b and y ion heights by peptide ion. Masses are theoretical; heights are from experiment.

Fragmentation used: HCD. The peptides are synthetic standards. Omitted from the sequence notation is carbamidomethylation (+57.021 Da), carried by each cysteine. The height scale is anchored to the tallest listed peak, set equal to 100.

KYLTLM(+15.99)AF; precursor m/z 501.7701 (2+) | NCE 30
166.086;100% = y1 | 237.123;53% = y2 | 292.166;4% = b2 | 383.712;28% = b6++ | 384.159;19% = y3
405.250;17% = b3 | 419.231;2% = b7++ | 497.243;3% = y4 | 506.297;12% = b4 | 598.291;2% = y5
619.381;65% = b5 | 766.417;35% = b6 | 837.454;27% = b7

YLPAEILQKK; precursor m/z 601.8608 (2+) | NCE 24
147.113;2% = y1 | 277.155;10% = b2 | 463.787;100% = y8++ | 520.329;3% = y9++ | 629.434;1% = y5
758.477;2% = y6 | 829.514;2% = y7 | 926.567;31% = y8

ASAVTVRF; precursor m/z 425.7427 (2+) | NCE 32
159.076;23% = b2 | 166.086;10% = y1 | 230.114;5% = b3 | 311.190;1% = y5++ | 322.187;6% = y2
329.182;1% = b4 | 421.256;14% = y3 | 522.303;100% = y4 | 621.372;55% = y5 | 685.399;2% = b7
692.409;52% = y6 | 779.441;16% = y7

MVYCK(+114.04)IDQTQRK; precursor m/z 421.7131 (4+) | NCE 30
147.113;20% = y1 | 231.116;29% = b2 | 266.664;6% = y4++ | 303.214;7% = y2 | 330.693;21% = y5++
388.206;51% = y6++ | 394.180;5% = b3 | 430.891;5% = y9+++ | 431.272;24% = y3 | 444.749;53% = y7++
455.220;3% = b6++ | 485.245;41% = y10+++ | 532.320;39% = y4 | 565.817;53% = y8++ | 645.833;100% = y9++
660.379;39% = y5 | 727.364;56% = y10++ | 775.406;84% = y6 | 888.490;34% = y7

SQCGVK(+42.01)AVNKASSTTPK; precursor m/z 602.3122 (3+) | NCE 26
216.098;24% = b2 | 244.166;5% = y2 | 376.129;5% = b3 | 467.254;2% = y9++ | 516.788;1% = y10++
552.306;4% = y11++ | 593.306;2% = b11++ | 620.325;3% = y6 | 637.359;16% = y12++ | 686.893;4% = y13++
691.362;3% = y7 | 715.404;35% = y14++ | 795.419;100% = y15++ | 819.457;1% = y8 | 933.500;2% = y9
1032.568;2% = y10 | 1103.605;1% = y11

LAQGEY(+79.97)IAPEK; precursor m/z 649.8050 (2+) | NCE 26
147.113;8% = y1 | 185.128;22% = b2 | 276.155;3% = y2 | 313.187;20% = b3 | 370.208;3% = b4
373.208;68% = y3 | 444.245;30% = y4 | 465.204;3% = y7++ | 493.715;3% = y8++ | 499.251;2% = b5
557.329;10% = y5 | 557.744;84% = y9++ | 593.263;29% = y10++ | 742.281;7% = b6 | 800.359;16% = y6
855.365;5% = b7 | 926.402;13% = b8 | 929.402;11% = y7 | 986.423;100% = y8 | 1114.482;2% = y9
1152.497;2% = b10 | 1185.519;7% = y10

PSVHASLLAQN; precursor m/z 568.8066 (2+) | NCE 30
133.061;69% = y1 | 261.119;53% = y2 | 332.156;22% = y3 | 346.690;32% = b7++ | 403.232;53% = b8++
421.219;19% = b4 | 438.751;43% = b9++ | 492.257;19% = b5 | 579.289;20% = b6 | 692.373;76% = b7
805.457;100% = b8 | 876.494;89% = b9 | 1004.552;20% = b10

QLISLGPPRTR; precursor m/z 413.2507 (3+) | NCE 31
175.119;4% = y1 | 242.150;2% = b2 | 276.167;1% = y2 | 313.690;7% = y5++ | 342.201;28% = y6++
398.743;20% = y7++ | 442.266;100% = b4 | 498.801;71% = y9++ | 529.320;2% = y4 | 555.350;9% = b5
626.373;2% = y5 | 683.395;4% = y6 | 883.511;2% = y8